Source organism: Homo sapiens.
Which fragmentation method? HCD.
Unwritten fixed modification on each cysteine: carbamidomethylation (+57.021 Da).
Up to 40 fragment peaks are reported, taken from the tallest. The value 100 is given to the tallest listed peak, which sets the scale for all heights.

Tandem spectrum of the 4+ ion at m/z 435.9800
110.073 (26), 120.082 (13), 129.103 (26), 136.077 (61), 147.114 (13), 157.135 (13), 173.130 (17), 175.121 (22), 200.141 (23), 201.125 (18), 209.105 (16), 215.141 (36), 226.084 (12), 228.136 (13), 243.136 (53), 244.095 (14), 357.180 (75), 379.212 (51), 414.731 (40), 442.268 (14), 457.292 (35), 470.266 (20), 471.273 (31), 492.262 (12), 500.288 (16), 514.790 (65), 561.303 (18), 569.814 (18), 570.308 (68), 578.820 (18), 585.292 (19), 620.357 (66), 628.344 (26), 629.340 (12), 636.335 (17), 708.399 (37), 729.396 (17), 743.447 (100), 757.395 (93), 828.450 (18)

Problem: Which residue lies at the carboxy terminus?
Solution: That is lysine (K).

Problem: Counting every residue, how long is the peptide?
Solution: Residue count: 15.

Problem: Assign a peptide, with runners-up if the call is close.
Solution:
#1 IENLDQSLAHYGRPK (prob. 0.90)

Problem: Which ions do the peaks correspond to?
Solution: 147.114 is y1+, 457.292 is y4+, 620.357 is y5+, 379.212 is y6++, 828.450 is y7+, 414.731 is y7++, 471.273 is y8++, 514.790 is y9++, 578.820 is y10++, 636.335 is y11++, 243.136 is b2+, 357.180 is b3+, 470.266 is b4+, 585.292 is b5+, 129.103 is y1-H2O+, 569.814 is y10-H2O++, 570.308 is y10-NH3++, 215.141 is a2+, 442.268 is a4+, 173.130 is int. SL-CO, 200.141 is int. NL-CO, 201.125 is int. SL, 209.105 is int. AH, 226.084 is int. EN-H2O, 228.136 is int. NL, 244.095 is int. EN, 110.073 is H immonium, 136.077 is Y immonium